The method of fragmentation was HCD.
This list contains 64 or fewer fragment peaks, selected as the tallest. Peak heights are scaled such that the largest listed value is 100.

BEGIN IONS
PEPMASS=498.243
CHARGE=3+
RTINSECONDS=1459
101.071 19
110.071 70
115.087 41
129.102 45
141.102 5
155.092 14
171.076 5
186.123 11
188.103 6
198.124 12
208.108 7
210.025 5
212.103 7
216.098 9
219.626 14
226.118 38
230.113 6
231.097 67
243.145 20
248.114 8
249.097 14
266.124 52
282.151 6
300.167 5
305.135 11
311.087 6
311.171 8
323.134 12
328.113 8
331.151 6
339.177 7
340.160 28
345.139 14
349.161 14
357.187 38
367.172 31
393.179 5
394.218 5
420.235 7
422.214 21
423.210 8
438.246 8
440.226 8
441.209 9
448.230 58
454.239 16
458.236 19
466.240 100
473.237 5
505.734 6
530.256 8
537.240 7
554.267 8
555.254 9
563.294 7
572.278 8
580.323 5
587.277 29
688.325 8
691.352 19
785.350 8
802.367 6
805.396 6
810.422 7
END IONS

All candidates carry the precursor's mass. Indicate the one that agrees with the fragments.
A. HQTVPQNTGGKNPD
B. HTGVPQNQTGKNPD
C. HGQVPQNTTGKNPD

A
Matched b and y ions per candidate: 14 for A, 4 for B and 5 for C.

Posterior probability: 0.99
Explained peaks:
imm. Q: 101.07
imm. H: 110.07
int GK: 186.12
int NT-CO: 188.10
int PQ-CO: 198.12
int NP: 212.10
int NT: 216.10
int PQ: 226.12
int QT: 230.11
y_2: 231.10
int KN: 243.15
b_2-H2O: 248.11
b_2-NH3: 249.10
b_2: 266.12
b_5++: 282.15
int GKN: 300.17
y_3-NH3: 328.11
a_3: 339.18
int PQN: 340.16
y_3: 345.14
b_3-H2O: 349.16
int GGKN: 357.19
b_3: 367.17
a_4: 438.25
int PQNT: 441.21
b_4-H2O: 448.23
b_4: 466.24
y_4: 473.24
y_10-NH3++: 505.73
y_5: 530.26
int PQNTGG: 555.25
b_5: 563.29
y_6: 587.28
y_7: 688.33
b_6: 691.35
y_8: 802.37
b_7: 805.40